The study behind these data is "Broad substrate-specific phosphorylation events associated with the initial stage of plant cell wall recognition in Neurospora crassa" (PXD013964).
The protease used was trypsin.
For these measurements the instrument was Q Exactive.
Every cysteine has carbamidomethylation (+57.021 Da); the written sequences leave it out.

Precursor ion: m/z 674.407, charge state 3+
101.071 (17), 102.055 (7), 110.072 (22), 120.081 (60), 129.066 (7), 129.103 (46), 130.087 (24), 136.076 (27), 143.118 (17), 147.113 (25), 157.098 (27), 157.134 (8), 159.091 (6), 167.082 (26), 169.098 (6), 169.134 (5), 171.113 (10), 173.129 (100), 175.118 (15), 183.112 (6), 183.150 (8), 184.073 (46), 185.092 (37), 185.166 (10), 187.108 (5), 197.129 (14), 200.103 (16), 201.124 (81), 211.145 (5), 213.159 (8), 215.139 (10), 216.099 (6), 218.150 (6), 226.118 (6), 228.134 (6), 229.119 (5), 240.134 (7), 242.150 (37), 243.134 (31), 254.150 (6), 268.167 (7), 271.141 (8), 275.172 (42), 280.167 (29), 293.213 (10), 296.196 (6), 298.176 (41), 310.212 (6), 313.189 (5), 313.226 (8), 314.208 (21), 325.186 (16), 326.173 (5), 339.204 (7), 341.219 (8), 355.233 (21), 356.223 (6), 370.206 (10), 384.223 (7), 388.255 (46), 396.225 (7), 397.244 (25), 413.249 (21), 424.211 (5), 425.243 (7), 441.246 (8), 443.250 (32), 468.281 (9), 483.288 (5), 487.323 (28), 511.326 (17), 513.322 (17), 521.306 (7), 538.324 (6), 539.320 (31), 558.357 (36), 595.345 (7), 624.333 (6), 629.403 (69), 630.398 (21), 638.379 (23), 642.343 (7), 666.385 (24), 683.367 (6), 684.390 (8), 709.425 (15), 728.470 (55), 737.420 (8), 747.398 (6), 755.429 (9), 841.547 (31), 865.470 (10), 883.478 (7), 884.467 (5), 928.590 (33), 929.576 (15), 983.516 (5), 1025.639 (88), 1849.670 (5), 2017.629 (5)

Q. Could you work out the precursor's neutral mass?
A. From (m/z − 1.00728) × 3 we get 2020.199 Da.

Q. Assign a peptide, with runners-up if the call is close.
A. TVLEIGAAAGLPSLVAAVLGAK - near certain

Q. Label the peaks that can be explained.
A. internal GA-CO (101.071), immonium E (102.055), internal GA (129.066), y1-H2O (129.103), y1-NH3 (130.087), internal IG-CO (143.118), y1 (147.113), internal PS-CO (157.098), internal PS-H2O (167.082), internal IG (171.113), a2 (173.129), b2-H2O (183.112), internal LP-CO (183.150), internal PS (185.092), internal VL-CO (185.166), internal GAA (200.103), b2 (201.124), internal LP (211.145), internal VL (213.159), internal LE-CO (215.139), y2 (218.150), internal IGA (242.150), internal LE (243.134), internal GLP (268.167), internal GAAA (271.141), y3 (275.172), internal LPS-H2O (280.167), b3-H2O (296.196), internal LPS (298.176), internal IGAA (313.189), b3 (314.208), internal AGLP (339.204), internal VAAV (341.219), internal LVAA (355.233), y8-NH3(2+) (356.223), y4 (388.255), internal PSLV (397.244), b4-H2O (425.243), b4 (443.250), internal PSLVA (468.281), y5 (487.323), y11(2+) (513.322), b5-H2O (538.324), internal PSLVAA (539.320), y6 (558.357), b6-H2O (595.345), y7 (629.403), b7-H2O (666.385), b7 (684.390), y8 (728.470), b8-H2O (737.420), b8 (755.429), y9 (841.547), b10-H2O (865.470), b10 (883.478), y10 (928.590), y11 (1025.639)